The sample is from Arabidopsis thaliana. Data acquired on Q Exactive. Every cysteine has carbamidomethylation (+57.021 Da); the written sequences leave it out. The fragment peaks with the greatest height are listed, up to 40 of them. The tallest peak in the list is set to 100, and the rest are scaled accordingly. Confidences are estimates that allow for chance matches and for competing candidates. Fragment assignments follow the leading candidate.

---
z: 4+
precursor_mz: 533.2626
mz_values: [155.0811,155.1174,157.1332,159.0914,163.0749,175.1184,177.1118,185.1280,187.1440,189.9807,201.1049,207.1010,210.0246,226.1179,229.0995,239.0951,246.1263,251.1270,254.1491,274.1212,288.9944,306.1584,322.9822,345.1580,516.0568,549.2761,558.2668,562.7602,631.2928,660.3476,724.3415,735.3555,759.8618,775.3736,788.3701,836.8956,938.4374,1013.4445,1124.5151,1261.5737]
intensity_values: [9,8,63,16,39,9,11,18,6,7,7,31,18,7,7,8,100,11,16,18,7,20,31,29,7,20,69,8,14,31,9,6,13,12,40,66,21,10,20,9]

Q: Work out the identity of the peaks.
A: 155.0811 -> PG internal, 157.1332 -> a2, 159.0914 -> immonium W, 175.1184 -> y1, 185.1280 -> b2, 226.1179 -> PGA internal, 246.1263 -> LC-CO internal, 274.1212 -> LC internal, 306.1584 -> y2, 345.1580 -> b3, 549.2761 -> PGASVH internal, 558.2668 -> y14(3+), 562.7602 -> y8(2+), 631.2928 -> y9(2+), 660.3476 -> y5, 724.3415 -> y11(2+), 759.8618 -> y12(2+), 775.3736 -> y6, 788.3701 -> y13(2+), 836.8956 -> y14(2+), 938.4374 -> y7, 1124.5151 -> y8, 1261.5737 -> y9

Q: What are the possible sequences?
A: {"ALCIPGASVHWYDKPEMR": "very high, 99%"}

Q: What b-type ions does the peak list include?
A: b2 and b3.

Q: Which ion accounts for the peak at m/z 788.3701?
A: The peak at m/z 788.3701 comes from y13(2+), that is, the last 13 residues (GASVHWYDKPEMR), charge 2+.

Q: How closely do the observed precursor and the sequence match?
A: The error is +1.2 ppm, given a calculated m/z of 533.2619.

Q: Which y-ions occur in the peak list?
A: y1, y2, y5, y6, y7, y8, y9, y11, y12, y13 and y14.